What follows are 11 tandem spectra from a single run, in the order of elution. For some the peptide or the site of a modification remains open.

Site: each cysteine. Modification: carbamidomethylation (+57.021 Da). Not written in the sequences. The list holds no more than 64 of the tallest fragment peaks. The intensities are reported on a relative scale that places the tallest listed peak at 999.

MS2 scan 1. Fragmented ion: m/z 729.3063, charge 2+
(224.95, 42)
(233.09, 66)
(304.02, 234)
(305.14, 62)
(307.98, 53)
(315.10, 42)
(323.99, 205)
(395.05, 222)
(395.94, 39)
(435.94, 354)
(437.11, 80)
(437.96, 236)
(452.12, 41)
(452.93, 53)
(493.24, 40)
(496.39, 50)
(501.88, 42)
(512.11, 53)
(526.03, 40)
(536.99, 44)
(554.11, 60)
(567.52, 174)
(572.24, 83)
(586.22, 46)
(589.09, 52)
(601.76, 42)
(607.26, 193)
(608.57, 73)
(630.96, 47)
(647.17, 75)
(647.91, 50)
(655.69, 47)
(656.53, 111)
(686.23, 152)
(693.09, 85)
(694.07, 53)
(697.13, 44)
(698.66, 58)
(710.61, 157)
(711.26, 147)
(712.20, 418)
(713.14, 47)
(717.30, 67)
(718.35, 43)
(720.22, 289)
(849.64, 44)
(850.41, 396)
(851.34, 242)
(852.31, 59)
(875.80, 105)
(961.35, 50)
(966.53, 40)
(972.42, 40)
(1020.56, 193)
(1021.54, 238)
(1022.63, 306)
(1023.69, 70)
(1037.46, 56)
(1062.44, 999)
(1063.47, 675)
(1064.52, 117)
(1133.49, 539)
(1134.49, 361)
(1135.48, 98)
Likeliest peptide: YCAPDPEQDFSK selected as M+1 (confidence 0.80) or something unlisted (confidence 0.20)
Interpreted peaks:
323.99  b2
395.05  b3
395.94  b3 isotope
567.52  y10^2+
589.09  b5-H2O
607.26  b5 or y5-NH3
686.23  b6-H2O
850.41  y7
851.34  y7 isotope
961.35  b8
1062.44  y9
1063.47  y9 isotope
1133.49  y10
1134.49  y10 isotope

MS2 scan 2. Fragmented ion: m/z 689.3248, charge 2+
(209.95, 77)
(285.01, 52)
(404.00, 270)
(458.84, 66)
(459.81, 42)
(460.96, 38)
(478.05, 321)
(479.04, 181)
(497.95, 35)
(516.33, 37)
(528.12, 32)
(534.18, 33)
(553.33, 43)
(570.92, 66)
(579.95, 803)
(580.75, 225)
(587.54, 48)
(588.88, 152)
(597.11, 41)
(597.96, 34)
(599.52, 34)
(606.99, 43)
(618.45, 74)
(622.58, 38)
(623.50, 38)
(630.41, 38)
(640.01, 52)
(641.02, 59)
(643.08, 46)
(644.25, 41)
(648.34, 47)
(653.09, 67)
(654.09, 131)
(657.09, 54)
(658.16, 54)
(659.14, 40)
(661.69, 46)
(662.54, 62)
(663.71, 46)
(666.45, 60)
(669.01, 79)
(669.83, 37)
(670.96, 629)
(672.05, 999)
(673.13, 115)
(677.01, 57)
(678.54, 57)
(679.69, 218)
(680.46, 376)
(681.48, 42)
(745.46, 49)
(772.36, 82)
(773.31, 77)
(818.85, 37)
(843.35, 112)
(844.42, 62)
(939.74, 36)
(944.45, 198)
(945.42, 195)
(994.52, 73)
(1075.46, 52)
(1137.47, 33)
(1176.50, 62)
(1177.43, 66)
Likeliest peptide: ISTMTADEYFAK selected as M+1 (confidence 0.99)
Chemical formula: C61H93N13O21S | Intensity explained: 25%
Interpreted peaks:
516.33  b5-H2O
534.18  b5
579.95  y10-H2O^2+
588.88  y10^2+
679.69  parent-H2O^2+
772.36  y6
843.35  y7
844.42  y7 isotope
944.45  y8
994.52  b9-H2O
1075.46  y9
1176.50  y10

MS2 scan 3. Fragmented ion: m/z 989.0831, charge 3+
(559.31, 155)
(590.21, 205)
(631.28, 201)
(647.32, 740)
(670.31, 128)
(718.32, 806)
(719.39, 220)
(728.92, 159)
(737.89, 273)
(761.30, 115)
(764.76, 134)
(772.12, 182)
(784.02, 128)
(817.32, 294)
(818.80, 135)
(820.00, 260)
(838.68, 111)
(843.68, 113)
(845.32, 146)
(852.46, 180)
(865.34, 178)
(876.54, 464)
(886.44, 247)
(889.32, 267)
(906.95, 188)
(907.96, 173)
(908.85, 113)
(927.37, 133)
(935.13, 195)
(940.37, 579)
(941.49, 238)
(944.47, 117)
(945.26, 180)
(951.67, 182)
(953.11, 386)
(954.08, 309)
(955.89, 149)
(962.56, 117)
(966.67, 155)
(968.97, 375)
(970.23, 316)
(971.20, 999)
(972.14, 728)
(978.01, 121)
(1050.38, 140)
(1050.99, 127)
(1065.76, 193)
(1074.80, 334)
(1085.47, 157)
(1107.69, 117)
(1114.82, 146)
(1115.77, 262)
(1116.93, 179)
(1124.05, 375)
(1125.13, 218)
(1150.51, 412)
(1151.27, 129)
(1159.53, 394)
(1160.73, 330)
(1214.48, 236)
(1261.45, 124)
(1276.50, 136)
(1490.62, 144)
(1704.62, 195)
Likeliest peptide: DFGSENTNGYQGGYGGVGSGDGAVAGGGDGER selected as M+1 (confidence 0.90)
Chemical formula: C120H174N38O51 | Intensity explained: 45%
Interpreted peaks:
559.31  y13^2+
590.21  y6
631.28  y15^2+
647.32  y7
718.32  y8
719.39  y8 isotope
737.89  y18^2+
817.32  y9
852.46  b17^2+
865.34  b8
876.54  y21^2+
927.37  y11-H2O
940.37  y22^2+
945.26  y11
953.11  b20^2+
1050.38  y24^2+
1074.80  b23^2+
1085.47  b10
1107.69  y25^2+
1124.05  b24^2+
1150.51  b25-H2O^2+
1159.53  b25^2+
1261.45  y15
1490.62  b14

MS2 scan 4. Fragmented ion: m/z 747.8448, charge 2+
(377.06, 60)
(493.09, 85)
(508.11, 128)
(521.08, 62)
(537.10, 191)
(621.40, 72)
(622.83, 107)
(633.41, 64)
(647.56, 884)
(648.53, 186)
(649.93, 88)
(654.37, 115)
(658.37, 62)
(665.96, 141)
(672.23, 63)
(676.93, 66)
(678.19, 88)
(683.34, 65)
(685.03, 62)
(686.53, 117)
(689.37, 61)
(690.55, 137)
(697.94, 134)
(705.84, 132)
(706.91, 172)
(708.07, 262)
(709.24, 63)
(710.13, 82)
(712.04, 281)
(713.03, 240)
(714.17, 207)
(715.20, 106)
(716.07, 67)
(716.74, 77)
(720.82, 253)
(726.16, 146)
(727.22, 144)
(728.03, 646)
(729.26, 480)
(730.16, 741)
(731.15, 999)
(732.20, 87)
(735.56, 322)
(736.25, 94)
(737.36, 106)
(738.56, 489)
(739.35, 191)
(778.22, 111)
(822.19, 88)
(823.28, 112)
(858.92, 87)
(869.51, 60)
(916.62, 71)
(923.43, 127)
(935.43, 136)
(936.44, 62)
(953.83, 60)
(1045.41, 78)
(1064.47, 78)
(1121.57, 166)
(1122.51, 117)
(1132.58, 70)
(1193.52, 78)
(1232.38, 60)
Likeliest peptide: VSDAGELNSLMDDK selected as M+1 (confidence 0.90)
Chemical formula: C60H100N16O26S | Intensity explained: 19%
Interpreted peaks:
377.06  y3
508.11  y4
621.40  y5
654.37  y12^2+ or b7-H2O
672.23  b7
697.94  y13^2+
708.07  y6
709.24  y6 isotope
738.56  parent-H2O^2+
822.19  y7
935.43  y8
936.44  y8 isotope
1064.47  y9
1121.57  y10
1122.51  y10 isotope
1232.38  b12

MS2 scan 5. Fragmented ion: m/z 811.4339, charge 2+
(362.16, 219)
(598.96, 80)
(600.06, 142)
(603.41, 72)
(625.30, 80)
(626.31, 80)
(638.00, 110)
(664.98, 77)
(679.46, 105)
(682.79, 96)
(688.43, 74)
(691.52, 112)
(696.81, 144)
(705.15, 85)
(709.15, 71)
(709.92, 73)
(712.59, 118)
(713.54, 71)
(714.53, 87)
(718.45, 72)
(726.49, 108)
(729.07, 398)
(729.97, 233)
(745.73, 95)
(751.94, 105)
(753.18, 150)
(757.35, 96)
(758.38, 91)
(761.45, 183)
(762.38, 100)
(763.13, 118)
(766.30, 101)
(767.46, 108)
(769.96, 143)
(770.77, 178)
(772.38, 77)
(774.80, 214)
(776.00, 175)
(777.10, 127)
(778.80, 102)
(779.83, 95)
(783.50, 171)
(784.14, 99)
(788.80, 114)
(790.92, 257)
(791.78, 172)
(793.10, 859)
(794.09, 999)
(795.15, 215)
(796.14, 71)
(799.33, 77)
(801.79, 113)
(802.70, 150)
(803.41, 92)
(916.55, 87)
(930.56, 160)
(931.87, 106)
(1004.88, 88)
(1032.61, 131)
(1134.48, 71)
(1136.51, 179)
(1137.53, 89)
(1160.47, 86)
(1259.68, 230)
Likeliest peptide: SYQQALLEVQVSQK selected as M+1 (confidence 0.40) or something unlisted (confidence 0.60)
Interpreted peaks:
362.16  y3 or b3-NH3
688.43  y6
691.52  b6
767.46  y13^2+
799.33  y7-H2O
916.55  b8-NH3
930.56  y8
1032.61  b9
1160.47  b10
1259.68  b11

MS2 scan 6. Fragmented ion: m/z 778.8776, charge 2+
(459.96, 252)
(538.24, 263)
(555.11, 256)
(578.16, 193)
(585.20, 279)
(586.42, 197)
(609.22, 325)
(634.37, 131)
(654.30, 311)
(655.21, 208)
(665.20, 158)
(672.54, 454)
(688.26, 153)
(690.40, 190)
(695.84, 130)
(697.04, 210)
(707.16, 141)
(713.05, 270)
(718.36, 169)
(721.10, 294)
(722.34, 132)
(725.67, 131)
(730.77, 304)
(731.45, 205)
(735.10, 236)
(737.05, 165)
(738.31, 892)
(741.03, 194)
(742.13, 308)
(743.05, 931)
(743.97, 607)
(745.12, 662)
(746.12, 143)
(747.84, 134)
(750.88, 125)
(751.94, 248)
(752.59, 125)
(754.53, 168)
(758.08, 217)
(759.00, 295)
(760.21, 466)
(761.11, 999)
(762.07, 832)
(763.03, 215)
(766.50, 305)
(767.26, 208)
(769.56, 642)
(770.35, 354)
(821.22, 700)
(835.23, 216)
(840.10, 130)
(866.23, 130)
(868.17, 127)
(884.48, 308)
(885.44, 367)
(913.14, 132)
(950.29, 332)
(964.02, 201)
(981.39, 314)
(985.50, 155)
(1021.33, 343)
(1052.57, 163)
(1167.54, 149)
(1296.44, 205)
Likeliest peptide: unknown

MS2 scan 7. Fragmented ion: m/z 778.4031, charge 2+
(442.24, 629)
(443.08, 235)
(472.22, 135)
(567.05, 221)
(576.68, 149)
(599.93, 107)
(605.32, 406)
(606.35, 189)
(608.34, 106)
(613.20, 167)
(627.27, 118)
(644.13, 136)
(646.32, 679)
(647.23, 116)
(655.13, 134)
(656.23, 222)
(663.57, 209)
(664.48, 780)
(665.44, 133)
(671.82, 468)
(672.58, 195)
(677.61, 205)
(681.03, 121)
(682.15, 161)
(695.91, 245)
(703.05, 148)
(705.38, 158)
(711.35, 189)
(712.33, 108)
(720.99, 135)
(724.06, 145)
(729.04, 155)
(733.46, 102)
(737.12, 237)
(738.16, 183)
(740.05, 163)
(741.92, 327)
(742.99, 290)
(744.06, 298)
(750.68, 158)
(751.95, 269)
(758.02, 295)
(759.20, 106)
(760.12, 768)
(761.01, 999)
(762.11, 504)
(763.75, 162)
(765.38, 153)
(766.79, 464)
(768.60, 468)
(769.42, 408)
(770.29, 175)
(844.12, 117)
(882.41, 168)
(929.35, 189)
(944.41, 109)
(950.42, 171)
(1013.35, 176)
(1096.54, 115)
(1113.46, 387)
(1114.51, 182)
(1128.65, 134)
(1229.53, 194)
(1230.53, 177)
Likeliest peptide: IVITDMNYYPVAR selected as M+1 (confidence 0.99)
Chemical formula: C71H111N17O20S | Intensity explained: 23%
Interpreted peaks:
442.24  y4
443.08  y4 isotope
605.32  y5
606.35  y5 isotope
671.82  y11^2+
882.41  y7
950.42  b8
1013.35  y8
1096.54  b9-NH3
1113.46  b9
1114.51  b9 isotope
1128.65  y9
1229.53  y10
1230.53  y10 isotope

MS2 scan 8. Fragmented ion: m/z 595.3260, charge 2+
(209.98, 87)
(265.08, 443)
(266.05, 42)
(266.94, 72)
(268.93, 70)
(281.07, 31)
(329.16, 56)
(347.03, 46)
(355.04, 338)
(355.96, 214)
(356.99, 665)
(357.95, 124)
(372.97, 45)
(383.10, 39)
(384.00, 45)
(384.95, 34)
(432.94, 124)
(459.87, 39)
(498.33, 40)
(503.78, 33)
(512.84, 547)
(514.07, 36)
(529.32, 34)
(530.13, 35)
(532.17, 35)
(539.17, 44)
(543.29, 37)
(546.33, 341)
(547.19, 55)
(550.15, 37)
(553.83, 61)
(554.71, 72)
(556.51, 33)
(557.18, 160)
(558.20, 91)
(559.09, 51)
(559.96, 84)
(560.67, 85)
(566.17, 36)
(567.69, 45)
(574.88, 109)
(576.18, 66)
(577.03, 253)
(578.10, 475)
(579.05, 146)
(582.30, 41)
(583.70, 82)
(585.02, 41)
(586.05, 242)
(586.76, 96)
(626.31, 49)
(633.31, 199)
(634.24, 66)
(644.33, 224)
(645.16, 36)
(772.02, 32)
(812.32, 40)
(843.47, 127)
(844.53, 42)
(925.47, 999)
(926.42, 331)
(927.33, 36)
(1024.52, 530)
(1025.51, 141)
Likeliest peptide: SGTTPLSPAIVF (confidence 0.99)
Chemical formula: C55H88N12O17 | Error: -1.3 ppm | Intensity explained: 47%
Interpreted peaks:
265.08  y2
329.16  b4-H2O
347.03  b4
539.17  b6-H2O
546.33  y5
547.19  y5 isotope
557.18  b6
586.05  parent-H2O^2+
626.31  b7-H2O
633.31  y6
634.24  y6 isotope
644.33  b7
645.16  b7 isotope
812.32  b9
843.47  y8
844.53  y8 isotope
925.47  b10
926.42  b10 isotope
1024.52  b11
1025.51  b11 isotope

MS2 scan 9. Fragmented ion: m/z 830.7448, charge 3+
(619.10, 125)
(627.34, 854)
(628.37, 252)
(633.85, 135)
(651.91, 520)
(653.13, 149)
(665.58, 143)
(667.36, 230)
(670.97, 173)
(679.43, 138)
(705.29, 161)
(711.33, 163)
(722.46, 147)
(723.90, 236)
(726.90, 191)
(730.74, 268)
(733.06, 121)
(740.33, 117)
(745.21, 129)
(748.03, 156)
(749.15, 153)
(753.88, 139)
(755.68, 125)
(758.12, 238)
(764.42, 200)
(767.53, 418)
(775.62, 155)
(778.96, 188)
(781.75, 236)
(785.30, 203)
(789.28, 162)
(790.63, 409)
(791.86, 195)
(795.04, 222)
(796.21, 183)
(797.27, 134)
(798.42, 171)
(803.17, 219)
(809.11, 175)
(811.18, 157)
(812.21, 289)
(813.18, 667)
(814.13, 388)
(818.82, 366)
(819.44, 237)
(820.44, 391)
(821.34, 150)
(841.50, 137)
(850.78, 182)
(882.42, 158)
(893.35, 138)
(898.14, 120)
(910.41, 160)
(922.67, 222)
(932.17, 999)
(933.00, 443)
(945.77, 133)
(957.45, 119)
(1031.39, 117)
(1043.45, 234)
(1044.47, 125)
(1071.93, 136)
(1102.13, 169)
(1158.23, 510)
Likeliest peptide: EESGHIIQEYFLSDDVPELIR selected as M+1 (confidence 0.99)
Chemical formula: C111H169N27O38 | Intensity explained: 29%
Interpreted peaks:
627.34  y5
628.37  y5 isotope
667.36  b11^2+
723.90  b12^2+
767.53  b13^2+
798.42  y13^2+
841.50  y7
882.42  b15^2+
932.17  b16^2+
1043.45  y9
1044.47  y9 isotope
1158.23  b20^2+

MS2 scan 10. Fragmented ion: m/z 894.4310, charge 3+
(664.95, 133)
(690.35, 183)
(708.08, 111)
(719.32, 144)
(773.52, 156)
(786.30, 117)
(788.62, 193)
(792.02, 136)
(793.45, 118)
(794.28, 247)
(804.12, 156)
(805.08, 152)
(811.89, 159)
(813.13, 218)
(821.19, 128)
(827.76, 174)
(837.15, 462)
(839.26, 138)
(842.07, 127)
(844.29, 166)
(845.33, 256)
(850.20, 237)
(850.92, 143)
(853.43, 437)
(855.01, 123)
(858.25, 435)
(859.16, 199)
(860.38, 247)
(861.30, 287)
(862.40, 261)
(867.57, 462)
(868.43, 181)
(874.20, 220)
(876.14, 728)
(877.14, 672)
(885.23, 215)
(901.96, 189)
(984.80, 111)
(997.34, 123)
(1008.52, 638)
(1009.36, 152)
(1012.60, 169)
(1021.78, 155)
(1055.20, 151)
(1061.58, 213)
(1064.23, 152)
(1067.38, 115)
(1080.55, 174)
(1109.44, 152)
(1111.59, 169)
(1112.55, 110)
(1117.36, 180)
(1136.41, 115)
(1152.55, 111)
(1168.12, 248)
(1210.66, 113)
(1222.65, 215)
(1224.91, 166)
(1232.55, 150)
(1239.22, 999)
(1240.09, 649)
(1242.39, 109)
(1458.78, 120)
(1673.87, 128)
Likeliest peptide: FVVTDPENQSLEVDVFDWEQVGK selected as M+1 (confidence 0.90)
Chemical formula: C121H178N28O41 | Intensity explained: 23%
Interpreted peaks:
837.15  b15^2+
861.30  y7
1008.52  y8
1009.36  y8 isotope
1012.60  b9-H2O
1168.12  y20^2+
1222.65  y10
1239.22  b21^2+
1458.78  b13

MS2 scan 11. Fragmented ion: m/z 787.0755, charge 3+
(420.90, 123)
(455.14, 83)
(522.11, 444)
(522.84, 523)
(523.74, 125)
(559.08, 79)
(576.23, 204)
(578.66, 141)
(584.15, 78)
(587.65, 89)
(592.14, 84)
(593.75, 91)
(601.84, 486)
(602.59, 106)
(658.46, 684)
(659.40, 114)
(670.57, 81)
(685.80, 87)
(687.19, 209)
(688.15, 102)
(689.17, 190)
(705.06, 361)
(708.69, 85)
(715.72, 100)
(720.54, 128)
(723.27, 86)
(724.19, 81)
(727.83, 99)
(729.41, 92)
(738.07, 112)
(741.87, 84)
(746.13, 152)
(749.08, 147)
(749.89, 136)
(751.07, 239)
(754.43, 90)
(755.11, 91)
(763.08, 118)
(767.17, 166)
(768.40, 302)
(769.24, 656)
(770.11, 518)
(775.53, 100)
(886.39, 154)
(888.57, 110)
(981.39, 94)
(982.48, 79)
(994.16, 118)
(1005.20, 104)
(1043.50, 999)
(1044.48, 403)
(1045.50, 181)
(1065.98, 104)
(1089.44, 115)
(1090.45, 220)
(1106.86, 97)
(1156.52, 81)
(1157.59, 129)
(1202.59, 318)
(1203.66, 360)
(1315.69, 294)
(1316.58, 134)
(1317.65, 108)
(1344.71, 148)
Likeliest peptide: VNAVNLDFSEILPEEVEAELK selected as M+1 (confidence 0.60) or something unlisted (confidence 0.40)
Interpreted peaks:
522.11  y9^2+
578.66  y10^2+
601.84  b11^2+
658.46  b12^2+
1043.50  y9
1044.48  y9 isotope
1089.44  b10
1106.86  b20^2+
1156.52  y10
1202.59  b11
1315.69  b12
1316.58  b12 isotope

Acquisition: Digest: trypsin. Frag. method: CID. Low-resolution MS/MS; allow 0.5 m/z on fragment masses.